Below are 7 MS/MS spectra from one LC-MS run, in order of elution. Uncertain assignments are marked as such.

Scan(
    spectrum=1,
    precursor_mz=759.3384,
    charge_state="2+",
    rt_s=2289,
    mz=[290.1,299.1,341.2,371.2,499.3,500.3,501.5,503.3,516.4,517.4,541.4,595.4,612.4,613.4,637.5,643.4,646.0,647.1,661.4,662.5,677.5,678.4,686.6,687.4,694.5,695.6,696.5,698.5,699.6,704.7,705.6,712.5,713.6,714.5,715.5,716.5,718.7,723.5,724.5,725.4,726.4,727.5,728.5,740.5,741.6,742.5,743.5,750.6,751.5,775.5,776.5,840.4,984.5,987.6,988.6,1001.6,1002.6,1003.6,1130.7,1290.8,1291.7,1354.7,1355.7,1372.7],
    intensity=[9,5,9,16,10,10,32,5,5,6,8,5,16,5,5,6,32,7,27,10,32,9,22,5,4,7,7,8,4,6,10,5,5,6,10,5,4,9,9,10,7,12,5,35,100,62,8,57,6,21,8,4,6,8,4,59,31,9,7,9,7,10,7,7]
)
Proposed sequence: QVC(cam)EPENPC(pam)KDK - more likely than not
Ion assignments: y8 1001.6, parent-H2O^2 750.6, y10^2 646.0, y8^2 501.5, y8+i 1002.6, y5 661.4, b11^2 or y11-H2O^2 686.6, y6 775.5, b3-NH3 371.2, b4-H2O 499.3, b6-H2O 725.4, b11-NH3 1354.7, y5+i 662.5, y10 1290.8, y6+i 776.5, y11^2 695.6, b11-NH3+i 1355.7, y10+i 1291.7, y11-NH3 1372.7, y9 1130.7, b4 517.4, y8-NH3 984.5, y5-H2O 643.4, b7-NH3 840.4

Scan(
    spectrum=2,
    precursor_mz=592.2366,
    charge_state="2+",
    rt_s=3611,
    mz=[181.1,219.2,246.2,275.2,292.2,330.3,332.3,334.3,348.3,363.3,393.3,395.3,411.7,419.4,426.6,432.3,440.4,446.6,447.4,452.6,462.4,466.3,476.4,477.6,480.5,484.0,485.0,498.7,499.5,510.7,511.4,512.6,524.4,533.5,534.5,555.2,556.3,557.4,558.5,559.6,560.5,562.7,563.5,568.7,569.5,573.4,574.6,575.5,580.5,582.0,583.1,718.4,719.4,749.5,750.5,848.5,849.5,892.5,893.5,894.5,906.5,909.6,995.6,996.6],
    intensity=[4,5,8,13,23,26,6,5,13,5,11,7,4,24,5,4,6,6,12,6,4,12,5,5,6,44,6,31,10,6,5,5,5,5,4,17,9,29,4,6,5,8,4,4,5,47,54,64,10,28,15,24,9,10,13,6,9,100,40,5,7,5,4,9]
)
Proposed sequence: YQC(pam)YC(cam)YGR - more likely than not
Ion assignments: y6 892.5, y6+i 893.5, y5 718.4, b2 292.2, y4 555.2, b2-NH3 275.2, b3 466.3, y5+i 719.4, y3 395.3

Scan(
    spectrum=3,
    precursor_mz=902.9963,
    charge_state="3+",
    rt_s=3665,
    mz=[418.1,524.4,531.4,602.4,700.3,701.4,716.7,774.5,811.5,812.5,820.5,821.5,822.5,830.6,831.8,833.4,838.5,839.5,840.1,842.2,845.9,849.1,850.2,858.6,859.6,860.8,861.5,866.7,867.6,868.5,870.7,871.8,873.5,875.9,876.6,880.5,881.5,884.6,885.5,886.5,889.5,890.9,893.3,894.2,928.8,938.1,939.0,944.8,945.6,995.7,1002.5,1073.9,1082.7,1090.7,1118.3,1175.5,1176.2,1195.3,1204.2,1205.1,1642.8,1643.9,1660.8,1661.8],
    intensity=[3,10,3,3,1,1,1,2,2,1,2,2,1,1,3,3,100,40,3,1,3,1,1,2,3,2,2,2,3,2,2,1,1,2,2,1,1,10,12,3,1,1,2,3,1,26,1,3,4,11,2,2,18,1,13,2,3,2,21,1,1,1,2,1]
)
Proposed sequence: DGQGDAC(pam)DPDDDNDGVPDDRDNC(cam)R - highly likely
Precursor error: -4.4 ppm
Explained intensity: 33%
Organism: Homo sapiens
Ion assignments: y16^2 938.1, y21^2 1204.2, y18^2 1082.7, y19^2 1118.3, y17^2 995.7, y8^2 524.4, y10^2 602.4, y22^3 845.9, y6^2 418.1, b8 833.4, y14^2 831.8, y13^2 774.5, y20^2 1175.5, b16 1660.8, b16+i 1661.8

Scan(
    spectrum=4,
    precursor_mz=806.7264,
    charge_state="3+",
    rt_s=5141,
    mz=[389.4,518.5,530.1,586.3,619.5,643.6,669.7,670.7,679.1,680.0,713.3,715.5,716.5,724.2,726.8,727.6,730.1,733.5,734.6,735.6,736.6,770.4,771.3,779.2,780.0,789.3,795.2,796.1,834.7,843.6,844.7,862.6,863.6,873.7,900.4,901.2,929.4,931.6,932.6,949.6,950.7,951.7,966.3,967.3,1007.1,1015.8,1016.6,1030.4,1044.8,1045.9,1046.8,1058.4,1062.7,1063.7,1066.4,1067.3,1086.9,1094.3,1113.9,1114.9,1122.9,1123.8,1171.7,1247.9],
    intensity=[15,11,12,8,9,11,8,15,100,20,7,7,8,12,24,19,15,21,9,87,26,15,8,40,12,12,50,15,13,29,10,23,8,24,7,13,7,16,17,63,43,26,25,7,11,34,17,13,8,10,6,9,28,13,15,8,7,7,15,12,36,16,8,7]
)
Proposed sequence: K(me)GC(cam)QQGQGAEINAISENTETLR - more likely than not; alternatively KGC(cam)QQGQGAE(me)INAISENTETLR - less likely
Organism: Homo sapiens
Ion assignments (first sequence): b13^2 679.1, b14^2 735.6, y8 949.6, y8+i 950.7, b15^2 779.2, b21^2 1122.9, b19^2 1015.8, b16^2 843.6, y9 1062.7, y18^2 966.3, y16^2 873.7, y7 862.6, y6 733.5, y8-NH3 932.6, y8-H2O 931.6, y3 389.4, b20^2 1066.4, b16-H2O^2 834.7, y19^2 1030.4, y9+i 1063.7, b10^2 530.1, b12^2 643.6, y4 518.5, y6+i 734.6, y5 619.5, b11^2 586.3, b11 1171.7, y6-NH3 716.5, y9-H2O 1044.8, y7+i 863.6, b17^2 900.4, y11 1247.9, y6-H2O 715.5, b9 929.4

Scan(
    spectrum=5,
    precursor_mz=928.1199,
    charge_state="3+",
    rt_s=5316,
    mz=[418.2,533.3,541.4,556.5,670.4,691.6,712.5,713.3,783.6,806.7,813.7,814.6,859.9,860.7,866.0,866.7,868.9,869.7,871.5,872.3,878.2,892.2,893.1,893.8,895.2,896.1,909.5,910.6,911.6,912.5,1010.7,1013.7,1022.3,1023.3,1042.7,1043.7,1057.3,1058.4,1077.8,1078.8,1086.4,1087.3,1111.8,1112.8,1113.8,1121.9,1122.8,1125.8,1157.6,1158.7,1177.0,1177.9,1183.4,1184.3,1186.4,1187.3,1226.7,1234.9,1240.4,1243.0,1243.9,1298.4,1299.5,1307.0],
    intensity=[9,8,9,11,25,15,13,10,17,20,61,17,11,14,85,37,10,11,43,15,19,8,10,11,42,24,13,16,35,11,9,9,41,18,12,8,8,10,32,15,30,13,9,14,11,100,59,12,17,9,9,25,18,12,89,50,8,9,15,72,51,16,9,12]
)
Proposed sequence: VAQLEAQC(cam)QEPC(pam)KDTVQIHDITGK - more likely than not
Ion assignments: y19^2 1121.9, y20^2 1186.4, y21^2 1243.0, y14^2 813.7, y22^3 871.5, y23^3 895.2, y17^2 1022.3, y8 911.6, y18^2 1086.4, y6 670.4, y15^2 or b15-H2O^2 878.2, b20^2 1183.4, b10 1157.6, y7 783.6, b22^3 860.7, y22^2 1307.0, b19^2 1125.8, y10^2 556.5, y8+i 912.5, b5 541.4, y9 1010.7, b10+i 1158.7, y4 418.2, y10 1111.8, y5 533.3, y11 1226.7, b18^2 1057.3

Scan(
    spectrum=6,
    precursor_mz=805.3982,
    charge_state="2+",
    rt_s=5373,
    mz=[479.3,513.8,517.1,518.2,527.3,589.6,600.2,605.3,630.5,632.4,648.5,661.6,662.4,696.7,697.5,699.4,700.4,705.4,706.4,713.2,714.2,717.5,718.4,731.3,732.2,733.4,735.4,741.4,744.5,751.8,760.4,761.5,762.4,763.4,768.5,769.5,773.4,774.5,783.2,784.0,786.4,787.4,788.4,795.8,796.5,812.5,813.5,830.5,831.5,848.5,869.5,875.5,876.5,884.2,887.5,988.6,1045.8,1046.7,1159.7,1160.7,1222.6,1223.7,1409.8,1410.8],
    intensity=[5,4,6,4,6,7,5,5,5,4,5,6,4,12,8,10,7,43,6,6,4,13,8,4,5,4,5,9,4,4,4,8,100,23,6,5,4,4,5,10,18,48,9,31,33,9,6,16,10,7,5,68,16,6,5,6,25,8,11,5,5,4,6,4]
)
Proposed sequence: TVSYNGILGPEC(pam)GTK - more likely than not
Ion assignments: y7 762.4, y8 875.5, y6 705.4, parent-H2O^2 796.5, y10 1045.8, y7+i 763.4, b8-H2O 830.5, y8+i 876.5, b7-H2O 717.5, y11 1159.7, y10+i 1046.7, b8 848.5, y9 988.6, y13 1409.8, y6+i 706.4, b6-NH3 605.3, y4 479.3, b9-H2O 887.5, y11+i 1160.7, b7 735.4, y7-H2O 744.5, y13+i 1410.8

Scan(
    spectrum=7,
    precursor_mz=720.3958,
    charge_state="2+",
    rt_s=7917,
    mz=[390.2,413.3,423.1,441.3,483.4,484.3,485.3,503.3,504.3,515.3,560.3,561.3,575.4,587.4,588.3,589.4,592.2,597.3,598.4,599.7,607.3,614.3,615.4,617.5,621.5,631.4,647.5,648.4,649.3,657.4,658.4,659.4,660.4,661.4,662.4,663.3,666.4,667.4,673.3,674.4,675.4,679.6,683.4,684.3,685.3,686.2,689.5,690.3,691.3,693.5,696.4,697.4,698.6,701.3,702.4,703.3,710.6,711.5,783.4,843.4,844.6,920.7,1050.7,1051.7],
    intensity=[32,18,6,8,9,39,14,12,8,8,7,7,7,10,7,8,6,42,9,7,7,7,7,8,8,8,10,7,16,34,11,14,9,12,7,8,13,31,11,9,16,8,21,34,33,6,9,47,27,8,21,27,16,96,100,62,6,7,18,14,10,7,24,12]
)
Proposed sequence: (fo)-GTLLALEGPGLSQR - highly likely
Precursor error: -0.7 ppm
Explained intensity: 29%
Organism: Homo sapiens
Ion assignments: b6 597.3, b5 484.3, y6 657.4, y3 390.2, b11 1050.7, y7-H2O 696.4, b4 413.3, b8 783.4, y8 843.4, b5+i 485.3, y4 503.3, b11+i 1051.7, y6+i 658.4, y8+i 844.6, b6+i 598.4, y5 560.3, parent-H2O^2 711.5

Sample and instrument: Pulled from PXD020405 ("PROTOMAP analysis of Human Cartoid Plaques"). Source organism: Homo sapiens. Experimental condition: material: carotid atherosclerotic plaque tissue; clinical group: carotid atherosclerosis; method: SDS-PAGE in-gel tryptic digest, label-free LC-MS/MS; fraction: gel band 2. Protease: trypsin. The fragmentation method was CID. MS2 resolution: low (0.5 m/z tolerance).